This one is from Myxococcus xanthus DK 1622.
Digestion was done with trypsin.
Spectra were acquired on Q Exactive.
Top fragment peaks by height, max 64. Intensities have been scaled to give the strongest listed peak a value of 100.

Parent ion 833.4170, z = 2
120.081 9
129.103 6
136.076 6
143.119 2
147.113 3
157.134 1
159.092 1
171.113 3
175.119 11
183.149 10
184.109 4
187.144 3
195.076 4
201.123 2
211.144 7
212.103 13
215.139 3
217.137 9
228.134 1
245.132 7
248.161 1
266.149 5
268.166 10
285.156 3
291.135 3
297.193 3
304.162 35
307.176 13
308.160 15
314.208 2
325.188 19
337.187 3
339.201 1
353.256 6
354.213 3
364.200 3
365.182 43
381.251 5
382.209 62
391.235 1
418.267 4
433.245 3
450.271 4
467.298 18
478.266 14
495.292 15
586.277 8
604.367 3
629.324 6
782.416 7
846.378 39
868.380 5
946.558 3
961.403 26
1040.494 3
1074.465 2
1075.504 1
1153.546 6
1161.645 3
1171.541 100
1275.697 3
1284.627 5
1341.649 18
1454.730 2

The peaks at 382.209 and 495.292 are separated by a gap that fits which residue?
The gap equals 113.083 and corresponds to leucine or isoleucine (L/I), which has a residue mass of 113.084.

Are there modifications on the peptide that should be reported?
Yes, the peptide bears deamidation on N8 and carbamidomethylation on C10.

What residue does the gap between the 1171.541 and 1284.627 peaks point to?
That is a gap of 113.086, so it matches leucine or isoleucine (L/I) (residue mass 113.084).

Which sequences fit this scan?
1) NPLGIPLN(deam)GC(cam)PLDER (secure, 99%)

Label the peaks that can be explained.
175.119: y1
304.162: y2
629.324: y5
846.378: y7
961.403: y8
1171.541: y10
586.277: y10(2+)
1284.627: y11
1341.649: y12
1454.730: y13
212.103: b2
325.188: b3
382.209: b4
495.292: b5
195.076: b2-NH3
307.176: b3-H2O
308.160: b3-NH3
364.200: b4-H2O
365.182: b4-NH3
478.266: b5-NH3
184.109: a2
297.193: a3
354.213: a4
467.298: a5
143.119: internal LG-CO
171.113: internal LG
183.149: internal PL-CO
211.144: internal PL
268.166: internal PLG
381.251: internal PLGI